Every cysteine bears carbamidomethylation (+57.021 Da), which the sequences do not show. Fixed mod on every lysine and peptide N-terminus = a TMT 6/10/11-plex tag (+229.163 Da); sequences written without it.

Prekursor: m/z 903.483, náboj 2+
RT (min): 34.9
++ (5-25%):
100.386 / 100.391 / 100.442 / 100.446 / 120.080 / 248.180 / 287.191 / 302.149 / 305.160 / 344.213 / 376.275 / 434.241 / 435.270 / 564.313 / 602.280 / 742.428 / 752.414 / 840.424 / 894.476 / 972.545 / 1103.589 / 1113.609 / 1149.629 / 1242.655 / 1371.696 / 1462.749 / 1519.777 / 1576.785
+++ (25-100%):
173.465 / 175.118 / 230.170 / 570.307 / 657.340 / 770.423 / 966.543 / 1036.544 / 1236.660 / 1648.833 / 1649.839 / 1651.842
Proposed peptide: GGPESLPVFEELFR
Confidence: 0.99
Modified residues: only the fixed ones | Molecular formula: C81[13C]4H129N18[15N]O24 | Monoisotopic mass: 1804.9562 Da | Intensity explained: 70% | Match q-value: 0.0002 | Protein: Eukaryotic translation initiation factor 3 subunit L (CTHT_0026930, G0S6U7) | Residues: 326-339 | Stretches of unproven order: P3-E4, P7-V8, L12-F13
Fragment annotation: 175.118 [y1]; 435.270 [y3]; 564.313 [y4]; 840.424 [y6]; 1036.544 [y8]; 1149.629 [y9]; 1236.660 [y10]; 1462.749 [y12]; 1519.777 [y13]; 287.191 [b1]; 344.213 [b2]; 570.307 [b4]; 657.340 [b5]; 770.423 [b6]; 966.543 [b8]; 1113.609 [b9]; 1242.655 [b10]; 1371.696 [b11]; 305.160 [y2-NH3]; 752.414 [b6-H2O]; 742.428 [a6]; 894.476 [precursor-H2O++]; 602.280 [PVFEE internal]; 120.080 [Imm-F]; 230.170 [whole tag]

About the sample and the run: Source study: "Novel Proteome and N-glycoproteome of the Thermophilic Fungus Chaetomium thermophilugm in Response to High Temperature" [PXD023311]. The sample derives from Thermochaetoides thermophila. Proteolytic enzyme: trypsin. Mass spectrometer Q Exactive Plus, fragmentation HCD.